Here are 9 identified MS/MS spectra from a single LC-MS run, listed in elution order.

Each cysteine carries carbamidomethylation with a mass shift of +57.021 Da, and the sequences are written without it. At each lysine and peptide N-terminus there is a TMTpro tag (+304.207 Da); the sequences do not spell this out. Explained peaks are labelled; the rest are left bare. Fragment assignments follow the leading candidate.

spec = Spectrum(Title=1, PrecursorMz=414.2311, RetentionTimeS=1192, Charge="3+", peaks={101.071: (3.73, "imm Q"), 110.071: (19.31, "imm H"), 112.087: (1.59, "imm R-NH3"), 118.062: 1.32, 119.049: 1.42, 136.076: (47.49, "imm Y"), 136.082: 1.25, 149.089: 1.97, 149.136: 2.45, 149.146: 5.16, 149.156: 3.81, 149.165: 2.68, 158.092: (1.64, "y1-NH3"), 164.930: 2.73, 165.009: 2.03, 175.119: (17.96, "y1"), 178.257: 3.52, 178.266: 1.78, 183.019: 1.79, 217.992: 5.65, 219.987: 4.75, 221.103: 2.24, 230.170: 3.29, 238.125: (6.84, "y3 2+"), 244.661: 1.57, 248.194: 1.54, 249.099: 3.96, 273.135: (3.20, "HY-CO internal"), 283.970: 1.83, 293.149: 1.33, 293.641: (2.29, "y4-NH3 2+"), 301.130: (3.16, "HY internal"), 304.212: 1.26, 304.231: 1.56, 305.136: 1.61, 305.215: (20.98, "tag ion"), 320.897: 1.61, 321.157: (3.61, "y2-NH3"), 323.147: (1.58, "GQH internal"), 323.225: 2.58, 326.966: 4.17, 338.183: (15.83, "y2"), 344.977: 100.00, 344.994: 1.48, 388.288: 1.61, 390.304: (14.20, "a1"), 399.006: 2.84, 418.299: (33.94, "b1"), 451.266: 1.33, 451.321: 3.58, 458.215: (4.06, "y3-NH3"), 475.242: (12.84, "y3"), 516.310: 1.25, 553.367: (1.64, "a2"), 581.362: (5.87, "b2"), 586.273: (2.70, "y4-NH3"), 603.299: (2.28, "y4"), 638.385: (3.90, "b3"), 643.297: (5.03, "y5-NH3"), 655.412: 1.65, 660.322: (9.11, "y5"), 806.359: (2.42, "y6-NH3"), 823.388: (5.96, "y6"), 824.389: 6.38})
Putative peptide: LYGQHYR (secure)

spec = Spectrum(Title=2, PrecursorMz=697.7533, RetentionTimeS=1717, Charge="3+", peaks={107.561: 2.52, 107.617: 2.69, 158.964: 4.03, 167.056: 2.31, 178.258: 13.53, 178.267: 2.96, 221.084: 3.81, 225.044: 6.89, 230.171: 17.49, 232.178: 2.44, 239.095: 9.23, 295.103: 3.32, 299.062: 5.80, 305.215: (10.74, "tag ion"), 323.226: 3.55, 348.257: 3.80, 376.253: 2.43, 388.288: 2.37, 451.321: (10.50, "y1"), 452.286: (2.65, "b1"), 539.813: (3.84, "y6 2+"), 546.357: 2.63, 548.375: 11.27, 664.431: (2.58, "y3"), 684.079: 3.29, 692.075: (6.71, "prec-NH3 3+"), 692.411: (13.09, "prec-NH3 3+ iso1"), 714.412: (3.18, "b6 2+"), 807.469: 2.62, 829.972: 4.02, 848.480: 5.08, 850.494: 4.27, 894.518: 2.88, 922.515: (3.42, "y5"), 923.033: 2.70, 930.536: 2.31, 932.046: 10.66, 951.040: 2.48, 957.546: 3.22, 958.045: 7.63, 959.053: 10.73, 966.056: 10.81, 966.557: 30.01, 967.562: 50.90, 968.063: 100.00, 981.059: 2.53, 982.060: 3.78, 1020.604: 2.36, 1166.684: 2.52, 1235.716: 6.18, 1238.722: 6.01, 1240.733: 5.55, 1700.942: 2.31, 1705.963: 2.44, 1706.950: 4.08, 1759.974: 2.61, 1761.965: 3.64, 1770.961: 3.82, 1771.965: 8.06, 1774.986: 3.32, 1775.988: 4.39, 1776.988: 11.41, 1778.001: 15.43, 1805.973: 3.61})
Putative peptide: FKEREENVK (probable)
Probable co-eluting peptide: AGISTNPK/2 at m/z 698.43, with 546.357 is b3 | 548.375 is y2 | 848.480 is b6 | 850.494 is y5 | 1020.604 is y7

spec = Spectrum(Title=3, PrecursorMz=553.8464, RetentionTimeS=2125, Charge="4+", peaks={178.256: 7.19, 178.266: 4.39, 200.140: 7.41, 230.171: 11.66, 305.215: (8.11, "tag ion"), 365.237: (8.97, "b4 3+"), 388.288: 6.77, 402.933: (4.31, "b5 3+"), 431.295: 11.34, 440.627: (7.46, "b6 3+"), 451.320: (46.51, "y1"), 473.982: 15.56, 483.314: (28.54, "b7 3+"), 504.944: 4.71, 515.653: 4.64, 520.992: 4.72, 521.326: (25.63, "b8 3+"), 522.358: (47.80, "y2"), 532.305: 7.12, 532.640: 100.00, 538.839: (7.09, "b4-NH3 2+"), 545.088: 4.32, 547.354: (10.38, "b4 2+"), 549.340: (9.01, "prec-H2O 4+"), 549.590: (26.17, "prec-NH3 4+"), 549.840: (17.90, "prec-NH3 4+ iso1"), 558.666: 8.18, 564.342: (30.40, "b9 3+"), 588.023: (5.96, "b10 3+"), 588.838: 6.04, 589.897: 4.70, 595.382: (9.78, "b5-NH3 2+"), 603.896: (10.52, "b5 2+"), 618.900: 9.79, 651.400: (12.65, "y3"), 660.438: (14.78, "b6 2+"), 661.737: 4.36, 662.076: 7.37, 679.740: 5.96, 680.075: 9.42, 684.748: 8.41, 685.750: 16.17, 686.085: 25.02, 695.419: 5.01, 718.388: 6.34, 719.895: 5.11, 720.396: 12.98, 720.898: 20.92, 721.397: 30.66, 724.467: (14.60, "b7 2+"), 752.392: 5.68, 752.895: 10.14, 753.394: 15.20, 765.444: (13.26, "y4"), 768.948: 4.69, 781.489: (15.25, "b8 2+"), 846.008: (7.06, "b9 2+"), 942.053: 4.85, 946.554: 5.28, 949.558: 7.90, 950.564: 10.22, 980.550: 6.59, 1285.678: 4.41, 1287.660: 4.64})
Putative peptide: RKAELLQNEAK (secure)

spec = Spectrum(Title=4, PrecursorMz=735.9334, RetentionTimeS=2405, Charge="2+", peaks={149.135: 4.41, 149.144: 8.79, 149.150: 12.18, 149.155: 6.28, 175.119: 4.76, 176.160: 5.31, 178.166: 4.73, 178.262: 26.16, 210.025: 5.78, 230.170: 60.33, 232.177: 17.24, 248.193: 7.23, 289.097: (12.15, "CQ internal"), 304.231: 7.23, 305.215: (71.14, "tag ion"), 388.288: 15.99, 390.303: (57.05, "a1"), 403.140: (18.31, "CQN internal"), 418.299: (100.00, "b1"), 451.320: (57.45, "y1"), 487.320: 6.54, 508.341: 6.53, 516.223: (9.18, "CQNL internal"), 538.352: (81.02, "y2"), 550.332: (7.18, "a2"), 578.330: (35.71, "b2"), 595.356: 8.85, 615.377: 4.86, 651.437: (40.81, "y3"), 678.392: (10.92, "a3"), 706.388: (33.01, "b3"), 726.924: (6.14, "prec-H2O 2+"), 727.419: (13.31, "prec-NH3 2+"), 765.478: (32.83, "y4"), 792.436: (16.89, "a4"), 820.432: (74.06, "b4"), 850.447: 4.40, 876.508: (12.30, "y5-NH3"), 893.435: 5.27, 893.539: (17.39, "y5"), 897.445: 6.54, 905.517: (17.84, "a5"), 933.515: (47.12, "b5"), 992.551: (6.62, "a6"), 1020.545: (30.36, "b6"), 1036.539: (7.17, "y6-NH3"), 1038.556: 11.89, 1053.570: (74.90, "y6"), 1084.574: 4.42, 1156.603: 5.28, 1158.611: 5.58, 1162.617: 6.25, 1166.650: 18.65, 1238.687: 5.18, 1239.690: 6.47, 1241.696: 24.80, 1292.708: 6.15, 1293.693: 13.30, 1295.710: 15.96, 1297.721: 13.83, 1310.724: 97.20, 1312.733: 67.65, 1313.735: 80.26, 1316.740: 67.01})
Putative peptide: ICQNLSK (secure)

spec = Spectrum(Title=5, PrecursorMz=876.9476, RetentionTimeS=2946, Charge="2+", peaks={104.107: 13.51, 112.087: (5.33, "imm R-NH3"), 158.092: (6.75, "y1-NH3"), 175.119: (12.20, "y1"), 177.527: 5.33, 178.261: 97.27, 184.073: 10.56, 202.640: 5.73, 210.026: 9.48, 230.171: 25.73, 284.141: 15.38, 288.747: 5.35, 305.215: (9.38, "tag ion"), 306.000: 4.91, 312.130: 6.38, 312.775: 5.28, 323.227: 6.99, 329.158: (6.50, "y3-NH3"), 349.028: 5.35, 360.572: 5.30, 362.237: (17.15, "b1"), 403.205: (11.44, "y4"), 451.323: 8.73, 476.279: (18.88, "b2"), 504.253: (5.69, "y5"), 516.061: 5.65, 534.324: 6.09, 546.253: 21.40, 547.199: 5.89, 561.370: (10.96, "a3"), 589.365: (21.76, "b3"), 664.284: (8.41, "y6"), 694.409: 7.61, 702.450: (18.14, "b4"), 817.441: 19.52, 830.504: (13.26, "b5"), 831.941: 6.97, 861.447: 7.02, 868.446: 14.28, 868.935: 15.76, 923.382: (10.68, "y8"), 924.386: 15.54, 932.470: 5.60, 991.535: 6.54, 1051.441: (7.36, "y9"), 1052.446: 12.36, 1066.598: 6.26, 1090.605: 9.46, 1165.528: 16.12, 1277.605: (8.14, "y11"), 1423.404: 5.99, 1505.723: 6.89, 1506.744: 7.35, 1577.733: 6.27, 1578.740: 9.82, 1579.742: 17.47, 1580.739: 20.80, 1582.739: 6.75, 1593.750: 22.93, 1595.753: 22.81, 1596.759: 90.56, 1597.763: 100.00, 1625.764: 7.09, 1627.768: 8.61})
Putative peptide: GNLLQCVCTGNGR (secure)

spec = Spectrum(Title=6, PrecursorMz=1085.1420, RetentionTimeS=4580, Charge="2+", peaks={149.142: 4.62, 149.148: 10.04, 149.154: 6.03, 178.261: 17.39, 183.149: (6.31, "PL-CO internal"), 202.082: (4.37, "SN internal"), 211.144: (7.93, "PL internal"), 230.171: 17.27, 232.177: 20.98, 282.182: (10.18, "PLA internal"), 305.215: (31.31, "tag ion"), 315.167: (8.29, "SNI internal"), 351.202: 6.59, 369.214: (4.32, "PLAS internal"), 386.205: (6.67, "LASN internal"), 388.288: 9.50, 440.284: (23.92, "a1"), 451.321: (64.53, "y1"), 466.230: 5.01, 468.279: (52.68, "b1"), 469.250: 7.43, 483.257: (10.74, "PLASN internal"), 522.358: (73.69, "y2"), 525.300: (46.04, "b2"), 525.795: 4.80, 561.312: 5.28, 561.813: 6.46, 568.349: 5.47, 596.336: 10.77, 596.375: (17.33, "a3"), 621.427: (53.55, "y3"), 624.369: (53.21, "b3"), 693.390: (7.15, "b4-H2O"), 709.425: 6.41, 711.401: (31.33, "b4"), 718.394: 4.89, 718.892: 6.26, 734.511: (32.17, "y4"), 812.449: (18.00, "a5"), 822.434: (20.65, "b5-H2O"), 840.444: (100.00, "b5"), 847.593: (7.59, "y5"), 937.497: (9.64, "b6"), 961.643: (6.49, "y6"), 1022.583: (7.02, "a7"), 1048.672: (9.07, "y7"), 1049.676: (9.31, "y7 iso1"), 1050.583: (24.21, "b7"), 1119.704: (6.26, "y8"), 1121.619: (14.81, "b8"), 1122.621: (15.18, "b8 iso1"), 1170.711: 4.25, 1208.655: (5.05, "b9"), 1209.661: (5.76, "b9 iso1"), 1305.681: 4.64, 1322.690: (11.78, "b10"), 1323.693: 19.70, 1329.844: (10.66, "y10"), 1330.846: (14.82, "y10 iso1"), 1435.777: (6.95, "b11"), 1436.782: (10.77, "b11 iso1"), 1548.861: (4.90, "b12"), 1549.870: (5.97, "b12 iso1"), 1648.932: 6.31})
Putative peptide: YGVSEPLASNIIVAK (secure)

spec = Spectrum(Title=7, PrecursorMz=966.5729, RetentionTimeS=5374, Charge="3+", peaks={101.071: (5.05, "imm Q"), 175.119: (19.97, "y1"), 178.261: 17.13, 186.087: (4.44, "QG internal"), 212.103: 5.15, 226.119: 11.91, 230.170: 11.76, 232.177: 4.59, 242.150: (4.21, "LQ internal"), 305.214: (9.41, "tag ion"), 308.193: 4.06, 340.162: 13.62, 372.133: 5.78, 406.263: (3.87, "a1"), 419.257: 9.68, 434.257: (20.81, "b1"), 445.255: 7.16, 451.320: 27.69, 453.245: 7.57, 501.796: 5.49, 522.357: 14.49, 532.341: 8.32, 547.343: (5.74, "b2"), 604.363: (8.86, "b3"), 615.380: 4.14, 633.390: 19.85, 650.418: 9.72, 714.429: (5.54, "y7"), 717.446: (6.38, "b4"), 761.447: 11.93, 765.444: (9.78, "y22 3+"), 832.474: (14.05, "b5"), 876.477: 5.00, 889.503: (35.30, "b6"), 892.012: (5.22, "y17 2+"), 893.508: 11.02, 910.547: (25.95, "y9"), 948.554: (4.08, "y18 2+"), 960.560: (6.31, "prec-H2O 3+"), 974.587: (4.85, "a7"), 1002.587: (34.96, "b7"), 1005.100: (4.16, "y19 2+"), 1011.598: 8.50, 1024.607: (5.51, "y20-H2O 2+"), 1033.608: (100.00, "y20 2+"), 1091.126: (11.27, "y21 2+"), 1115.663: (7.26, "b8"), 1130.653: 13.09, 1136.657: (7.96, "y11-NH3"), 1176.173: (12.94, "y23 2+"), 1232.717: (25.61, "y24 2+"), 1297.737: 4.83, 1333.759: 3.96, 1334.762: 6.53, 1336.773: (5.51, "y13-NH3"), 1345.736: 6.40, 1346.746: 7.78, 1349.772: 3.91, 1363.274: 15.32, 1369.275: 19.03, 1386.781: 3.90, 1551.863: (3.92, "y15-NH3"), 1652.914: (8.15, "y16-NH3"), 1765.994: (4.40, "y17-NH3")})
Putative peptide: ELGIDGLIITNTTVSRPVGLQGALR (probable)

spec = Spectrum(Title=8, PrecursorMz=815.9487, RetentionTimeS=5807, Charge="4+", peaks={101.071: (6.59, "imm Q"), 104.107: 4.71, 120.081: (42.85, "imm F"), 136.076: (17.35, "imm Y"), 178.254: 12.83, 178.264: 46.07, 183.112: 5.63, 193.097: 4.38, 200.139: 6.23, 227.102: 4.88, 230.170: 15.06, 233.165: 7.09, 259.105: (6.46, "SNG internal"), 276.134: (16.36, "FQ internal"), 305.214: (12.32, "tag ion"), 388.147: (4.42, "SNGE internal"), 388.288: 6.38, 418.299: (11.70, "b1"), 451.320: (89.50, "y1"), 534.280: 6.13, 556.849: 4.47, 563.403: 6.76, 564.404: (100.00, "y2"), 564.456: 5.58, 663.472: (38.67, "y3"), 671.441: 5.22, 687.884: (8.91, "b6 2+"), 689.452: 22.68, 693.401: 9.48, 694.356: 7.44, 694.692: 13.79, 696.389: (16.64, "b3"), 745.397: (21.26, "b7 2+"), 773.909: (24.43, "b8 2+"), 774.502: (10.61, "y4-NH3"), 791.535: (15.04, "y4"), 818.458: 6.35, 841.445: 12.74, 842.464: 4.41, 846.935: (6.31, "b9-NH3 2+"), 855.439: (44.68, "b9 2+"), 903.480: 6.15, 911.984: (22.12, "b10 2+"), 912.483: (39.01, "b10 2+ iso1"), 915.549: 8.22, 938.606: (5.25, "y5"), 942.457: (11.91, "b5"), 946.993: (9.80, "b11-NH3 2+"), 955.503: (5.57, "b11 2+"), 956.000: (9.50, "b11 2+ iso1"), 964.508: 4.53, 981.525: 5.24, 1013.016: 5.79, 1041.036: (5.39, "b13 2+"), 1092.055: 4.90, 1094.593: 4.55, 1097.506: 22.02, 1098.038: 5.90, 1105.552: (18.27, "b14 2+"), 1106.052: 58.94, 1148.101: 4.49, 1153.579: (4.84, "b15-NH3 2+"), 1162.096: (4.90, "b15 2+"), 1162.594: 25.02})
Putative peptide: IYDMDKDGYISNGELFQVLK (secure)

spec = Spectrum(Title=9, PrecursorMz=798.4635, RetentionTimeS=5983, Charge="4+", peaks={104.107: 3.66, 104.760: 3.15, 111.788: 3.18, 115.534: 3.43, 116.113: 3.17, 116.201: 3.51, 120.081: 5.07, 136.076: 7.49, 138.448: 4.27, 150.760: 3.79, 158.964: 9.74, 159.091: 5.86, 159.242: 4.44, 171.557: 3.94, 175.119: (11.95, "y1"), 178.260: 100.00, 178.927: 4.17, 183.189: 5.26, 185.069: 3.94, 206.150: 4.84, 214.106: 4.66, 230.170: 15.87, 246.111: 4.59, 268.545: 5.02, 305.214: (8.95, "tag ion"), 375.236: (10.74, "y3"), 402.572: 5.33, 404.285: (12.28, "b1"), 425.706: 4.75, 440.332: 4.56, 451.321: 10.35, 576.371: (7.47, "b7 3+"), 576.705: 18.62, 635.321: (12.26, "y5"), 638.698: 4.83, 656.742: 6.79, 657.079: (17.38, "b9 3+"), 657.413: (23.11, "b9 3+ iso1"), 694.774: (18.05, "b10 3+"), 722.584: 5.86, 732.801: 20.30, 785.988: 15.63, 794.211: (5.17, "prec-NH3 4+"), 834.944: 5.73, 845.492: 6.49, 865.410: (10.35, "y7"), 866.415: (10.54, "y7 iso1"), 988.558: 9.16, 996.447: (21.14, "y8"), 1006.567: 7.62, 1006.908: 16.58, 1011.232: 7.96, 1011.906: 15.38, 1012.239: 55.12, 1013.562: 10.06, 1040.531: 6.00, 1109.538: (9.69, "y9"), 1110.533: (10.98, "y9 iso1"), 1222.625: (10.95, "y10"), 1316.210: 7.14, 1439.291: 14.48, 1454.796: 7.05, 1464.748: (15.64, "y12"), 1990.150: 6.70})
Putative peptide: VTIKKEDLELIMTEMEISR (secure)

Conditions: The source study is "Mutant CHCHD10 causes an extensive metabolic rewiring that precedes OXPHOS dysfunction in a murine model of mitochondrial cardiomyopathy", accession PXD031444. The sample comes from Mus musculus. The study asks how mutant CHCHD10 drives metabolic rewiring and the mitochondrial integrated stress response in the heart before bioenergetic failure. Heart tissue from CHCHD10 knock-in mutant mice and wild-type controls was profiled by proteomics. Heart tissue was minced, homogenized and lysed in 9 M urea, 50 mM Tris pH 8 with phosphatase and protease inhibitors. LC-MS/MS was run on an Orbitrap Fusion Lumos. Recorded for this sample: material: heart. Proteins were cut into peptides with trypsin. Run on Orbitrap Fusion Lumos, fragmented with HCD.